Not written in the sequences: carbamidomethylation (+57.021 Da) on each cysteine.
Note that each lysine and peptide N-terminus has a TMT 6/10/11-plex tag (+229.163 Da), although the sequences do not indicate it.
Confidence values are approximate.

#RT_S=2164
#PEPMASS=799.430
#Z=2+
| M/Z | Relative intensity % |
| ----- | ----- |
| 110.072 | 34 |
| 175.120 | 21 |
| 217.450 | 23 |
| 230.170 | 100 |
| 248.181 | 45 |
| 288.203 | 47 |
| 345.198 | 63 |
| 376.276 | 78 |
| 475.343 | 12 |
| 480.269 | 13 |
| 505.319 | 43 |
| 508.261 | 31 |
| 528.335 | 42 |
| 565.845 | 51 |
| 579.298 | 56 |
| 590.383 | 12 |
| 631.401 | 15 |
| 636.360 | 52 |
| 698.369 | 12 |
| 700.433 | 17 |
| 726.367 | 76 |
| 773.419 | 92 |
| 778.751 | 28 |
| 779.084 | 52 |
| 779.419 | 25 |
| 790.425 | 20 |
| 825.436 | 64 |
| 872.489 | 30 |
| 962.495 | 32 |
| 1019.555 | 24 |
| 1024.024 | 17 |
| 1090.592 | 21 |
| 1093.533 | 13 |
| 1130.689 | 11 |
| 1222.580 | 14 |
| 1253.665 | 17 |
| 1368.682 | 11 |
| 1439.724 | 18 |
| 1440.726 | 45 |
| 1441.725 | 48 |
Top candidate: DYAFVHMEK (prob. 0.99)
Modifications: only the fixed ones | Cleavages seen: 8 of 8 | Source protein: RNA-binding protein 14 (Rbm14, M0R9Q1) | Location: 113-121 | Species: Rattus norvegicus | Precursor neutral mass: 1596.845 Da | Stretches of unproven order: none
Peak labels:
230.170,tag ion
773.419,y4
376.276,y1
726.367,b4
825.436,b5
345.198,b1
579.298,b3
636.360,y3
505.319,y2
110.072,H immonium
962.495,b6
508.261,b2
872.489,y5
1019.555,y6
1090.592,y7
790.425,precursor-H2O 2+
1253.665,y8
1222.580,b8
1093.533,b7
480.269,a2
698.369,a4

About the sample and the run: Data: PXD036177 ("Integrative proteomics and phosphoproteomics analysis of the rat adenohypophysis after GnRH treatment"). Derived from Rattus norvegicus. Enzyme: trypsin. Instrument used: Q Exactive HF. Fragmentation used: HCD.